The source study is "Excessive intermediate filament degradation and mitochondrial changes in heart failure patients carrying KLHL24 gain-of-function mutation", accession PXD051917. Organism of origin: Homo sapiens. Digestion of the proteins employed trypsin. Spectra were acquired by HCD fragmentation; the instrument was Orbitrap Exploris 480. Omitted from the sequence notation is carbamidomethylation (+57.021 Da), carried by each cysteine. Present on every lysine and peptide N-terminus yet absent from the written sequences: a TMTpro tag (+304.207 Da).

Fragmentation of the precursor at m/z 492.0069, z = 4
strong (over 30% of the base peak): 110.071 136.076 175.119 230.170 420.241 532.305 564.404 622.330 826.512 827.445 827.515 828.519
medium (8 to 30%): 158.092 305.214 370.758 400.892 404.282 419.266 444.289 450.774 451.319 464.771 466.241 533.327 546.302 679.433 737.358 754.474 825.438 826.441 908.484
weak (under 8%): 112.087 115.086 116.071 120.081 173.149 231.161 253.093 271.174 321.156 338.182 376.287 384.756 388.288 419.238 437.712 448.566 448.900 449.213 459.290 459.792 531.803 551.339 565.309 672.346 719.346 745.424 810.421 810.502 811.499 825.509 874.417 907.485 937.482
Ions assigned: 175.12 is y_1 | 338.18 is y_2 | 466.24 is y_3 | 565.31 is y_4 | 622.33 is y_5 | 737.36 is y_6 | 874.42 is y_7 | 437.71 is y_7^2 | 231.16 is b_1^2 | 384.76 is b_4^2 | 464.77 is b_5^2 | 546.30 is b_6^2 | 672.35 is b_8^2 | 448.57 is b_8^3 | 158.09 is y_1-NH3 | 321.16 is y_2-NH3 | 449.21 is y_3-NH3 | 271.17 is b_2-NH3^2 | 110.07 is imm. H | 112.09 is imm. R-NH3 | 136.08 is imm. Y | 305.21 is tag ion | 448.90 is b_8^3 iso1
First choice: RPPLCYHN[Deamidated]GVQYR
Estimated confidence: 0.99
PTMs: deamidation on N8
Elemental formula: C81[13C]7H134N24[15N]2O23S
Theoretical neutral mass: 1964.0011 Da
Matched intensity: 34%
Protein: Thrombospondin-1 (THBS1, P07996)
Location: 314-326
Precursor neutral mass: 1963.998 Da
Order not fixed by the main ion series: P2-L4